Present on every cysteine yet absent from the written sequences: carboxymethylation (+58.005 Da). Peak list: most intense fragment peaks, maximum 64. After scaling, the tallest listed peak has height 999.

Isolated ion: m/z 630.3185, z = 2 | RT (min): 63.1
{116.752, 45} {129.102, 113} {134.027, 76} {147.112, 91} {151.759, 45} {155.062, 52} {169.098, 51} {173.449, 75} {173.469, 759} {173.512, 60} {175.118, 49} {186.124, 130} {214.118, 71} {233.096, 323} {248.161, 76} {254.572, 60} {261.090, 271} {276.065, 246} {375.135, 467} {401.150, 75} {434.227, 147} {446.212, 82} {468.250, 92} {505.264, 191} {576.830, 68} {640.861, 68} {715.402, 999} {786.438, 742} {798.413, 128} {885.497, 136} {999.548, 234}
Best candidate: VCNVAPIAGETK
Confidence: secure
Mods: only the fixed ones; Molecular formula: C53H90N14O19S; Precursor mass error: -0.2 ppm; Explained intensity: 73%; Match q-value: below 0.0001; Species: Homo sapiens; Residues the ladder does not order: V1-C2, P6-I7, G9-E10
Fragment matches: 129.102 [y1-18], 147.112 [y1], 169.098 [internal-AP], 186.124 [internal-NV-28], 214.118 [internal-NV], 233.096 [a2], 248.161 [y2], 261.090 [b2], 276.065 [internal-CN], 375.135 [b3], 434.227 [y4], 468.250 [internal-PIAGE], 505.264 [y5], 715.402 [y7], 786.438 [y8], 885.497 [y9], 999.548 [y10]

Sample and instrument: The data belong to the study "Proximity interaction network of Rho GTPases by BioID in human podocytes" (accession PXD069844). The sample was obtained from Homo sapiens. Sample conditions: material: immortalized podocytes, streptavidin pulldown. Proteolytic enzyme: trypsin. Spectra from Orbitrap Fusion.